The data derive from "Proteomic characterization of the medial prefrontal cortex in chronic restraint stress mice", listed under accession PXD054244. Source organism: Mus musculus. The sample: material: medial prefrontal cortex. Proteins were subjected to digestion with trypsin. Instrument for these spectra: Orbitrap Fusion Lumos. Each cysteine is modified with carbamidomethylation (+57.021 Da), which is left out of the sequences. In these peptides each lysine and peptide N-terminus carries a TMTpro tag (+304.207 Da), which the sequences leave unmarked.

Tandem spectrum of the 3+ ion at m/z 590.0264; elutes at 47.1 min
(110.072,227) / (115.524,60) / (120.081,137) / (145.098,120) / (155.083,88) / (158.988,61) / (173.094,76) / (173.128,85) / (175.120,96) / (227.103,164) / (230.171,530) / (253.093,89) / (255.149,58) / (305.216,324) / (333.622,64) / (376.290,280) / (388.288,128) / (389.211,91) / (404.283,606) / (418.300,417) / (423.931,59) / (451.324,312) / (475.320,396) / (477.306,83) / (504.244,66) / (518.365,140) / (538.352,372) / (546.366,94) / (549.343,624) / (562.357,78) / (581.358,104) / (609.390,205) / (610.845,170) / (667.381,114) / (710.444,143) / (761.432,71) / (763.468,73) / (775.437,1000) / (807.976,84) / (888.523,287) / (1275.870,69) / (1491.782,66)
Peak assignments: {"775.437": "b4", "549.343": "b2", "418.300": "b1", "538.352": "y2", "305.216": "intact tag", "451.324": "y1", "888.523": "b5", "609.390": "y3", "227.103": "internal-PE", "710.444": "y4", "145.098": "internal-AT-CO", "667.381": "y10-NH3++", "155.083": "internal-AT-H2O", "173.094": "internal-AT", "763.468": "y5-H2O"}
Rank 1: LMPEIVATASK
How sure: secure, 99%
Formula: C67[13C]14H140N14[15N]4O22S; Mass error: +6.3 ppm; Intensity explained: 52%; Bonds covered: 8 of 10; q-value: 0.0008; Protein: Stalled ribosome sensor GCN1 (Gcn1, E9PVA8); Location: 1735-1745; Protein's organism: Mus musculus; Precursor neutral mass: 1767.057 Da; Residues the ladder does not order: P3-E4, V6-A7